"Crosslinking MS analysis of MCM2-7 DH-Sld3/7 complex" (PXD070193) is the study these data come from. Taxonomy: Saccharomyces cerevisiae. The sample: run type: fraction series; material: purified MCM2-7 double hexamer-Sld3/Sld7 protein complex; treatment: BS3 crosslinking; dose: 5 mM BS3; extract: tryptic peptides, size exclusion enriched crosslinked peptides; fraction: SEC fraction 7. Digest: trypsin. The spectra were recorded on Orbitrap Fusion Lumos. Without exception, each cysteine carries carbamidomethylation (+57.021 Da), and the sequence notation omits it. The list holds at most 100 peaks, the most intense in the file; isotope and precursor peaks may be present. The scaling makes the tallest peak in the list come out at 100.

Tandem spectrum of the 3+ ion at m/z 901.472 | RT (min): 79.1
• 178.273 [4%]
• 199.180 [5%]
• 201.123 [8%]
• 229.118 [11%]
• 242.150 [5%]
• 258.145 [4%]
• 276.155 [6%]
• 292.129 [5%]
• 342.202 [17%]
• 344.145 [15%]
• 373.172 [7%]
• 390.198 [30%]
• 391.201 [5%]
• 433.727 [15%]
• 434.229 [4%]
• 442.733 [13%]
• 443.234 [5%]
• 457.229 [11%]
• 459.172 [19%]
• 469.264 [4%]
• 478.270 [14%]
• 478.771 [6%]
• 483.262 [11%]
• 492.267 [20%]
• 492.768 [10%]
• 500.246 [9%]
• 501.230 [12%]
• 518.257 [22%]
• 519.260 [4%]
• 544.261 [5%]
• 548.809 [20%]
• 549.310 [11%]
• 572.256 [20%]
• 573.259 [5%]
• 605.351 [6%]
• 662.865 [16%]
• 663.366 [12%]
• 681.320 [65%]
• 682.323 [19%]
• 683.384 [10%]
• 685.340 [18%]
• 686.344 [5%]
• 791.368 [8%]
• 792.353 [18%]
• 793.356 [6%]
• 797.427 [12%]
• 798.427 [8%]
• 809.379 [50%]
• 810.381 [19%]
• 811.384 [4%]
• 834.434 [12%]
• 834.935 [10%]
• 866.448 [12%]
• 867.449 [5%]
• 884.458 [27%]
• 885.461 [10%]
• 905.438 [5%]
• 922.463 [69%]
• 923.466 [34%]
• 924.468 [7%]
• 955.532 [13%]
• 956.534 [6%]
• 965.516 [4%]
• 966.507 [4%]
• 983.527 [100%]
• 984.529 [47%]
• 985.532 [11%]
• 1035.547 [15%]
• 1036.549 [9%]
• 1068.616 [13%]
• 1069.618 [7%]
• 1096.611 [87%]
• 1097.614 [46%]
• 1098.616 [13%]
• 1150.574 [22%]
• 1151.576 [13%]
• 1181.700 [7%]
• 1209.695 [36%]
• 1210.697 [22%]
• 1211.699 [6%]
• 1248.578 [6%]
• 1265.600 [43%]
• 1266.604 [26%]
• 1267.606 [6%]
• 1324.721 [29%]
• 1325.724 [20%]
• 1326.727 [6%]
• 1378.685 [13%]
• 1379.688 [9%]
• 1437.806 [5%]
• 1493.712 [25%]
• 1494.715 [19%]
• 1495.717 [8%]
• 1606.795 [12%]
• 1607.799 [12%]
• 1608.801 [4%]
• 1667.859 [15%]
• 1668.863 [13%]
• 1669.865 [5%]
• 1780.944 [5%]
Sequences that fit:
1) VANRELNSVIIDLDDILQYQNEK (confidence 99%)
Mods: none | Formula: C117H192N32O41 | Monoisotopic mass: 2701.3923 Da | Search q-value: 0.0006 | Protein match: DNA replication licensing factor MCM7 (MCM7, P38132) | Residues: 70-92 | Neutral mass: 2701.394 Da | Residues whose order the peaks leave open: V1-L6, E22-K23
Annotation: 201.123 int. ID-CO, 229.118 int. ID, 242.150 int. LQ, 258.145 y2-H2O, 276.155 y2, 292.129 int. QY, 342.202 int. IID, 344.145 int. DLD, 373.172 y3-NH3, 390.198 y3, 391.201 y3 isotope, 433.727 b8-H2O++, 434.229 b8-H2O++ isotope, 442.733 b8++, 443.234 b8++ isotope, 457.229 int. IDLD, 459.172 int. DLDD, 483.262 b9-H2O++, 492.267 b9++, 492.768 b9++ isotope, 500.246 y4-H2O, 501.230 y4-NH3, 518.257 y4, 519.260 y4 isotope, 548.809 b10++, 549.310 b10++ isotope, 605.351 b11++, 662.865 b12++, 663.366 b12++ isotope, 681.320 y5, 682.323 y5 isotope, 683.384 b6, 791.368 y6-H2O, 792.353 y6-NH3, 793.356 y6-NH3 isotope, 797.427 b7, 798.427 b7 isotope, 809.379 y6, 810.381 y6 isotope, 811.384 y6 2nd isotope, 834.434 b15++, 834.935 b15++ isotope, 866.448 b8-H2O, 867.449 b8-H2O isotope, 884.458 b8, 885.461 b8 isotope, 905.438 y7-NH3, 922.463 y7, 923.466 y7 isotope, 924.468 y7 2nd isotope, 955.532 a9, 956.534 a9 isotope, 965.516 b9-H2O, 966.507 b9-NH3, 983.527 b9, 984.529 b9 isotope, 985.532 b9 2nd isotope, 1035.547 y8, 1036.549 y8 isotope, 1068.616 a10, 1069.618 a10 isotope, 1096.611 b10, 1097.614 b10 isotope, 1098.616 b10 2nd isotope, 1150.574 y9, 1151.576 y9 isotope, 1181.700 a11, 1209.695 b11, 1210.697 b11 isotope, 1211.699 b11 2nd isotope, 1248.578 y10-NH3, 1265.600 y10, 1266.604 y10 isotope, 1267.606 y10 2nd isotope, 1324.721 b12, 1325.724 b12 isotope, 1326.727 b12 2nd isotope, 1378.685 y11, 1379.688 y11 isotope, 1437.806 b13, 1493.712 y12, 1494.715 y12 isotope, 1495.717 y12 2nd isotope, 1606.795 y13, 1607.799 y13 isotope, 1608.801 y13 2nd isotope, 1667.859 b15, 1668.863 b15 isotope, 1669.865 b15 2nd isotope, 1780.944 b16